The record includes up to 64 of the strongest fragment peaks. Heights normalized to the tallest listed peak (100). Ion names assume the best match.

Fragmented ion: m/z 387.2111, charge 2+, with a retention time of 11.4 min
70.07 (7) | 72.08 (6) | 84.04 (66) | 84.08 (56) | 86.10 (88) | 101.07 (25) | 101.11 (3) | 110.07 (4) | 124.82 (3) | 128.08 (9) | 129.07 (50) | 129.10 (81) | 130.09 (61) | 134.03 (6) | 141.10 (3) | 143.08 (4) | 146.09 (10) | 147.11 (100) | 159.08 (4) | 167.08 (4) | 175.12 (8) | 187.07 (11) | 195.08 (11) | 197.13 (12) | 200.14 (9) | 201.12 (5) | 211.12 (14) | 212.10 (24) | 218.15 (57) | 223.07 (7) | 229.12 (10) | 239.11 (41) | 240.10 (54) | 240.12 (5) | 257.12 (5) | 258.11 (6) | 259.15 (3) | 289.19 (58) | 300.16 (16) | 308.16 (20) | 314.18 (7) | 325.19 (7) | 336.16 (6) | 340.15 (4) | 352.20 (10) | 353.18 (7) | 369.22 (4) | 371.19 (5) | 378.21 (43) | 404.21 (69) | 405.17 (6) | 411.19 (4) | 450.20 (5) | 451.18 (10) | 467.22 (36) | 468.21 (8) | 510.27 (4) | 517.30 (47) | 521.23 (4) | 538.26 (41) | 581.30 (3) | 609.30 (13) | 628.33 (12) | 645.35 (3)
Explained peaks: 147.11 y1 +K, 218.15 y2 +A, 289.19 y3 +A, 404.21 y4 +D, 517.30 y5 +I, 259.15 y5++, 645.35 y6 +Q, 257.12 b2 +QQ, 129.10 y1-H2O, 130.09 y1-NH3, 200.14 y2-H2O, 201.12 y2-NH3, 628.33 y6-NH3, 314.18 y6-H2O++, 239.11 b2-H2O, 240.10 b2-NH3, 352.20 b3-H2O, 353.18 b3-NH3, 467.22 b4-H2O, 468.21 b4-NH3, 538.26 b5-H2O, 609.30 b6-H2O, 101.07 a1, 378.21 parent-H2O++, 143.08 internal AA, 159.08 internal DA-CO, 187.07 internal DA, 229.12 internal ID, 258.11 internal DAA, 300.16 internal IDA, 371.19 internal IDAA, 84.04 imm Q-NH3, 84.08 imm K-NH3, 86.10 imm L/I, 101.11 imm K
ID: QQIDAAK
ID confidence: near certain, 99%
Modifications: none | Molecular formula: C32H56N10O12 | Calculated mass: 772.4079 Da | Error: -0.3 ppm | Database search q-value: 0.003 | Source protein: Lysosome-Related Organelle protein (lro-1, Q23179) | Location: 179-185 | Organism: Caenorhabditis elegans | Neutral mass: 772.408 Da

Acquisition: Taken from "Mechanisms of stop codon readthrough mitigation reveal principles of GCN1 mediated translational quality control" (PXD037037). The study's record names Caenorhabditis elegans and Homo sapiens. The digest was prepared with trypsin. The instrument in this experiment was Q Exactive HF; ions were fragmented by HCD.